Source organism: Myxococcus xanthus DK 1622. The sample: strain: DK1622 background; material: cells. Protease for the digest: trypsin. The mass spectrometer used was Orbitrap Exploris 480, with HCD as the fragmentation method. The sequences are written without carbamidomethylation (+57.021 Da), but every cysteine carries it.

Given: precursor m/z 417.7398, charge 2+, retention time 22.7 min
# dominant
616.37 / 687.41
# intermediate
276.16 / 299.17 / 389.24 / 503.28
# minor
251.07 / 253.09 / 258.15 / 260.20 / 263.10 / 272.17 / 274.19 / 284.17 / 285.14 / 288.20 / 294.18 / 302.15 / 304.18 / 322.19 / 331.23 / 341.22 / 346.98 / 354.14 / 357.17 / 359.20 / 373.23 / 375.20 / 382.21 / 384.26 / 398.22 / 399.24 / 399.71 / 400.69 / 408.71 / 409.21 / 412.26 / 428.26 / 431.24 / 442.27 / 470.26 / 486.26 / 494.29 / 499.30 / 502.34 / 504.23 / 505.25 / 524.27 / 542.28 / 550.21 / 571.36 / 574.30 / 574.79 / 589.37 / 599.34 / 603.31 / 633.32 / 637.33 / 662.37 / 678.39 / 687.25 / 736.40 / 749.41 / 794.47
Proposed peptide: FALNIEK (prob. 99%)
Modified residues: none | Theoretical neutral mass: 833.4647 Da | Precursor mass error: +0.4 ppm | Precursor neutral mass: 833.465 Da | Order taken from the database: E6-K7
Assignments: y2-H2O+ (258.15), y2+ (276.16), internal-ALN (299.17), internal-LNI (341.22), y3+ (389.24), internal-ALNI (412.26), internal-LNIE (470.26), y4-NH3+ (486.26), y4+ (503.28), y5-NH3+ (599.34), y5+ (616.37), y6+ (687.41)